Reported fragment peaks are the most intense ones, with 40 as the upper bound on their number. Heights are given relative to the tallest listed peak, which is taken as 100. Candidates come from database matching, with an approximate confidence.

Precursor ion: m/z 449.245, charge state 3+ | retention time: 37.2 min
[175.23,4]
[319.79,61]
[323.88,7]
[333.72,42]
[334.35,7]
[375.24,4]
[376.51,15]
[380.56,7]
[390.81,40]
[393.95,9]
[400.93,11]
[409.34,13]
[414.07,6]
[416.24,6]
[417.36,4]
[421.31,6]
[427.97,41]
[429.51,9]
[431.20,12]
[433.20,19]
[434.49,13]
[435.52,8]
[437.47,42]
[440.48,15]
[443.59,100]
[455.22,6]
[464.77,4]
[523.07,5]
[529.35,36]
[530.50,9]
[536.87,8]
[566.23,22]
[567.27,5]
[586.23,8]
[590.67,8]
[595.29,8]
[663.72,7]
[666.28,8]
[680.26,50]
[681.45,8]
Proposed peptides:
  [TMT6plex]-WLHNEYVR (99%)
PTMs: a TMT 6/10/11-plex tag on the N-terminus | Explained intensity: 59% | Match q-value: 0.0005 | From protein: Protein unc-13 homolog B (UNC13B, O14795) | Protein positions: 1042-1049 | Measured neutral mass: 1344.713 Da | Order not fixed by the main ion series: none
Annotated peaks:
mz,ion
443.59,parent-H2O(3+)
680.26,y5
437.47,y3
333.72,b3(2+)
390.81,b4(2+)
529.35,b2
566.23,y4
409.34,y6(2+)
530.50,b2+i
536.87,b6(2+)
681.45,y5+i
666.28,b3
586.23,b7(2+)
416.24,b1
455.22,b5(2+)
567.27,y4+i
175.23,y1

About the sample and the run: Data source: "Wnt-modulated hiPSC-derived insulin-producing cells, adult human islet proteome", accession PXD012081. The sample derives from Homo sapiens. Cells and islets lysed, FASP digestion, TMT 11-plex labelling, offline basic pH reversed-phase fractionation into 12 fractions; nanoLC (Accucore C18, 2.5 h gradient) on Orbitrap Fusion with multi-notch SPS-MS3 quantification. Digestion enzyme: trypsin. Acquisition: CID on Orbitrap Fusion. Fragment tolerance: 0.5 m/z.